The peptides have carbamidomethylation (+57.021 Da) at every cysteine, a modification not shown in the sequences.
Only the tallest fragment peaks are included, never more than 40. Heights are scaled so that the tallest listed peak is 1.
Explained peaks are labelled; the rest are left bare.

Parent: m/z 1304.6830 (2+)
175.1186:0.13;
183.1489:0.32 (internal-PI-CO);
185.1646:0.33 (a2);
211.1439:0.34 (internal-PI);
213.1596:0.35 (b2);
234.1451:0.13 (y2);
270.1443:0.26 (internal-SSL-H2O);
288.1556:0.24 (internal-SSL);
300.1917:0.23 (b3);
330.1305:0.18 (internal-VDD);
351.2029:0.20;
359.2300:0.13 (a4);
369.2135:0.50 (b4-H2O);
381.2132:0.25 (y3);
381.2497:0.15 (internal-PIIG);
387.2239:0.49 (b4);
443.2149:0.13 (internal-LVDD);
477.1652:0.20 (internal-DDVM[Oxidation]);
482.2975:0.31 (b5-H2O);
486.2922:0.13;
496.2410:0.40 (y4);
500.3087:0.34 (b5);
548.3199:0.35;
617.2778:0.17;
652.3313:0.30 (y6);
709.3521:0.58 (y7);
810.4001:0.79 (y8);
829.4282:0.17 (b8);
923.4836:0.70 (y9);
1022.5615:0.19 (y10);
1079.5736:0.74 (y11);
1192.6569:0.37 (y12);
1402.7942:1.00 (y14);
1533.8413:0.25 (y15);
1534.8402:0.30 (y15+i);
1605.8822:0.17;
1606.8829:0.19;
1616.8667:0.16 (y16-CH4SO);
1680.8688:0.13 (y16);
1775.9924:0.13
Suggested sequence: IVSSLVDDVM[Oxidation]MPIIGVLTGGVDFSK
Confidence in the match: fairly high, 95%
Other candidates: none found
PTMs: oxidation on M10
Monoisotopic mass: 2607.3540 Da
Mass error: -1.0 ppm
Backbone bonds with an ion: 18 of 24
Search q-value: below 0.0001
Protein: Large-conductance mechanosensitive channel (mscL, A0A2M8TTU9)
Observed mass: 2607.351 Da

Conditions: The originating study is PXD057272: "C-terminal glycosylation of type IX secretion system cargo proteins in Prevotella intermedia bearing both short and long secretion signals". The sample under study is from Prevotella intermedia ATCC 25611 = DSM 20706. Sample conditions: strain: ATCC 25611; medium: brain-heart infusion and tryptic soy broth with hemin, vitamin K and cysteine; time: 24 h growth. For digestion, trypsin was used. The peptides were measured on Orbitrap Fusion Lumos.